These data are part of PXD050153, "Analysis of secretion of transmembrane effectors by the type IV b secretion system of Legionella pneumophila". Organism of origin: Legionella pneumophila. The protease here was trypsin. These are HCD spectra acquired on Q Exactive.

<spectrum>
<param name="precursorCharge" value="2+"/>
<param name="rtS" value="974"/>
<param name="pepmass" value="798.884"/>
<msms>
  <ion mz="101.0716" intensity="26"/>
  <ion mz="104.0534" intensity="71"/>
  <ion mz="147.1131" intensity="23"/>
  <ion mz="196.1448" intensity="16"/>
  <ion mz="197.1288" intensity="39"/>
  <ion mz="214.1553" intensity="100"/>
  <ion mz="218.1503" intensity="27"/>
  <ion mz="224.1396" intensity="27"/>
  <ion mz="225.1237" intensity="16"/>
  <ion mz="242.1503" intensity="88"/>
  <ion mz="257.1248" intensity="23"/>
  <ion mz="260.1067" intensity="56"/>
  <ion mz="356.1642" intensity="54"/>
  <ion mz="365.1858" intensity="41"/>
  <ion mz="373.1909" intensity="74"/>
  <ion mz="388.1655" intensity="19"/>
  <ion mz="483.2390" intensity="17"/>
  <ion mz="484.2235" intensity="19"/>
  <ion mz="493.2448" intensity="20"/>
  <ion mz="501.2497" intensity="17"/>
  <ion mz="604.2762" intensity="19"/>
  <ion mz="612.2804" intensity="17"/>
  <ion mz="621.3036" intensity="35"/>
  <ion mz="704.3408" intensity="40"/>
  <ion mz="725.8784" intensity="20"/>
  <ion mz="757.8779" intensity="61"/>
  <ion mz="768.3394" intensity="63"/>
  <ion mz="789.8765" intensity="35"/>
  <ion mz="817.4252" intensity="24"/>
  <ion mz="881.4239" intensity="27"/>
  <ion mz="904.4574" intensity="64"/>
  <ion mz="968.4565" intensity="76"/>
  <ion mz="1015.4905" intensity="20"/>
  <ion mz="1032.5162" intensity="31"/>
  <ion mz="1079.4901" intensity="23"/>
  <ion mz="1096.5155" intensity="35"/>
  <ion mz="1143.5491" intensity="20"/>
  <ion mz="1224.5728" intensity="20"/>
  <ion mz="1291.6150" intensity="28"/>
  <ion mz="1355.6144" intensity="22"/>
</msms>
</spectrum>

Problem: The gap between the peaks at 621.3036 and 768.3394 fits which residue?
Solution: The observed gap, 147.0358, agrees with the residue mass of methionine (M) with oxidation, 147.0354.

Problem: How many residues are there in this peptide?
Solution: 13 residues long.

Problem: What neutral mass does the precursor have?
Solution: Result 1595.753 Da; calc: (m/z − 1.00728) × 2.

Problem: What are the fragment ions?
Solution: 101.0716 a1 | 104.0534 imm. M | 147.1131 y1 | 214.1553 a2 | 218.1503 y2 | 224.1396 b2-H2O | 225.1237 b2-NH3 | 242.1503 b2 | 257.1248 int QQ | 260.1067 int MQ | 356.1642 b3-NH3 | 365.1858 y3 | 373.1909 b3 | 388.1655 int MQQ | 483.2390 b4-H2O | 484.2235 b4-NH3 | 493.2448 y4 | 501.2497 b4 | 604.2762 y5-NH3 | 612.2804 b5-NH3 | 621.3036 y5 | 704.3408 y6-CH4SO | 768.3394 y6 | 789.8765 parent-H2O²⁺ | 817.4252 y7-CH4SO | 881.4239 y7 | 904.4574 y8-CH4SO | 968.4565 y8 | 1032.5162 y9-CH4SO | 1079.4901 y9-NH3 | 1096.5155 y9 | 1224.5728 y10 | 1291.6150 y11-CH4SO | 1355.6144 y11

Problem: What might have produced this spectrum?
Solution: QLMQQSIM[+15.9949]QQM[+15.9949]AK, confident, 99%